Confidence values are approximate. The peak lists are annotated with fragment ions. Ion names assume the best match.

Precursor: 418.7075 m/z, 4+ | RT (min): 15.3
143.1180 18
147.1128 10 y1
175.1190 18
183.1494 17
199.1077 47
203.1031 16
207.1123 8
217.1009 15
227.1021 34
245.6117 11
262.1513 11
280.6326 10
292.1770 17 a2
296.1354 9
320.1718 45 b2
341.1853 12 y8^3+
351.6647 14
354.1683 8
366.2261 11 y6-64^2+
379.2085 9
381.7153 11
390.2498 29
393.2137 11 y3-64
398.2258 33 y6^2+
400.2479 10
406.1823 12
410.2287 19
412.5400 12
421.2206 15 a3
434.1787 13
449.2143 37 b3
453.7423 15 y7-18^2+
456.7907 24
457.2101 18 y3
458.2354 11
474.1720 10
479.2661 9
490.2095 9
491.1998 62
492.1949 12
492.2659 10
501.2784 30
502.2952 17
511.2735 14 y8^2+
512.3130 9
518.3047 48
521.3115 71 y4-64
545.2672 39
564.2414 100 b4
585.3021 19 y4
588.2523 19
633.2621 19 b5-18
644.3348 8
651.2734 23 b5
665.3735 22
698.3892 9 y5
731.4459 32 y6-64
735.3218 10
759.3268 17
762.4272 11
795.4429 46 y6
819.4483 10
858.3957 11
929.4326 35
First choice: RYEDSPEPIKYM(+15.99)K (confidence 0.99)
Modified residues: oxidation on M12
Molecular formula: C74H114N18O24S
Calculated mass: 1670.7974 Da
Precursor error: +2.1 ppm
Cleavages seen: 9 of 12
Neutral mass: 1670.801 Da
Residues whose order the peaks leave open: R1-Y2, P6-E7, Y11-M12

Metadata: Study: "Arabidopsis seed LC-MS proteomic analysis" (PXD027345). The sample is from Arabidopsis thaliana. Sample details: strain: Columbia-0; material: germinating seeds; genotype: wild type; extract: total protein, chloroform/methanol precipitation, tryptic digest. The sample was digested using trypsin. MS/MS on Q Exactive HF, fragmentation by HCD.